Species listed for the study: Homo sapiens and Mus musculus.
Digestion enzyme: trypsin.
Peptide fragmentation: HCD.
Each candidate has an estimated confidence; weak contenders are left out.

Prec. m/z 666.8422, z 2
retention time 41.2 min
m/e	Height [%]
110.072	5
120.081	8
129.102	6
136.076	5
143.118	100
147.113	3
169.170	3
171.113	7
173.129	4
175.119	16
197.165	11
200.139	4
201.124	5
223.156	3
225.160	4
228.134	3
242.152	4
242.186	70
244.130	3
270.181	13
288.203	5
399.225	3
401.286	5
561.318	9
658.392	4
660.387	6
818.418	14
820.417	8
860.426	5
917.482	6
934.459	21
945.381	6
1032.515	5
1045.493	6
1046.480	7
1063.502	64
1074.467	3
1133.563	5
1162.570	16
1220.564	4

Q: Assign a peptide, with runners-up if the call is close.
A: (+57.02)-LVENC(+57.02)VC(+57.02)LLR
Reliability: 85%
Alternative assignments: something else (prob. 15%)

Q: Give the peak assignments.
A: y1 at 175.119, y2 at 288.203, y3 at 401.286, y4 at 561.318, y5 at 660.387, y6 at 820.417, y7 at 934.459, y8 at 1063.502, y9 at 1162.570, b1 at 171.113, b2 at 270.181, b3 at 399.225, y8-17 at 1046.480, a1 at 143.118, a2 at 242.186

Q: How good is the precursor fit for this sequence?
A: Expected m/z 666.8418; deviation +0.7 ppm.